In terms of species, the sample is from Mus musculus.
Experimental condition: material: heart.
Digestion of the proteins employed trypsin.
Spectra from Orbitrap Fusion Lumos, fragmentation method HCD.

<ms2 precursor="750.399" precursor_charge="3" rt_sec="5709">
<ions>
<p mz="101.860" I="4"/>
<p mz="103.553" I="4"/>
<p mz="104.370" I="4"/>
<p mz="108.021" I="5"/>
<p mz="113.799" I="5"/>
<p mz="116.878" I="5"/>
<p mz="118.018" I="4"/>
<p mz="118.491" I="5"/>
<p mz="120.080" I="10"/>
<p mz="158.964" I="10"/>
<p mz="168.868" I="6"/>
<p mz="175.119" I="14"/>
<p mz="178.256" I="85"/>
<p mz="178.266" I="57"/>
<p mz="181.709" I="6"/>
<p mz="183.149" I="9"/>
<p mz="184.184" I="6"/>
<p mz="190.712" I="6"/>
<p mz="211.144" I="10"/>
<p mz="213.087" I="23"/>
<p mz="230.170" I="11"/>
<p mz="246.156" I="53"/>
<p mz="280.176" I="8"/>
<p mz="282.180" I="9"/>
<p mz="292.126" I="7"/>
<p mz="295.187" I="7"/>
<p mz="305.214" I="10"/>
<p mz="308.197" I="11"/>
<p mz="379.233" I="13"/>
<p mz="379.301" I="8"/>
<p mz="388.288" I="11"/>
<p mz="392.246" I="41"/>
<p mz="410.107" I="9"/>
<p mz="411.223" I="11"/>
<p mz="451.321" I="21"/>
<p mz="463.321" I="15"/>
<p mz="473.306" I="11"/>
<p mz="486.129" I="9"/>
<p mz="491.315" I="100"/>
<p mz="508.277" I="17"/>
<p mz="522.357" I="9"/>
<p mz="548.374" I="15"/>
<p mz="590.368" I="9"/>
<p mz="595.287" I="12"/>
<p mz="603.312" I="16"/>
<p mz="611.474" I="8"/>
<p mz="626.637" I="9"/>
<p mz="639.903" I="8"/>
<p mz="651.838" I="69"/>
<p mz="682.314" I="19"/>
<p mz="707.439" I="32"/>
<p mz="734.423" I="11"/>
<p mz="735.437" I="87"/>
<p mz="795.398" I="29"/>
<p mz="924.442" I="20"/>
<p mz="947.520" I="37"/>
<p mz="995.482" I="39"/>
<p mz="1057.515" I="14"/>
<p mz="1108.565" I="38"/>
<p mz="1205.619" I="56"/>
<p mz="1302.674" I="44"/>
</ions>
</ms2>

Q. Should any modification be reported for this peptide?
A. Yes, it carries a TMTpro tag on the N-terminus and deamidation on N16.

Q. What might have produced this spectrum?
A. (+304.21)-SVPFPDPPLAEISFSN(+0.98)AR
P(correct): 0.98

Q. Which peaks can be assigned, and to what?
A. 491.315 = b2, 735.437 = b4, 651.838 = y12^2+, 1205.619 = y11, 246.156 = y2, 1302.674 = y12, 392.246 = b1, 995.482 = y9, 1108.565 = y10, 947.520 = b6, 707.439 = a4, 795.398 = y7, 213.087 = internal PD, 924.442 = y8, 682.314 = y6, 508.277 = internal PPLAE, 603.312 = y11^2+, 463.321 = a2, 175.119 = y1, 379.233 = internal PPLA, 595.287 = y5, 473.306 = b2-H2O, 308.197 = internal PPL, 411.223 = internal PLAE, 305.214 = tag ion, 120.080 = immonium F, 211.144 = internal PL, 183.149 = internal PL-CO, 282.180 = internal PLA

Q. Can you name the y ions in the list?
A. y1, y2, y5, y6, y7, y8, y9, y10, y11 and y12.

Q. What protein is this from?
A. Nascent polypeptide-associated complex subunit alpha, muscle-specific form (Naca, P70670), residues 647 to 664.

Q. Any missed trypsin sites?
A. No site was missed.

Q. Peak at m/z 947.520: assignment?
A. The peak at m/z 947.520 comes from b6, that is, the first 6 residues (SVPFPD), charge 1+.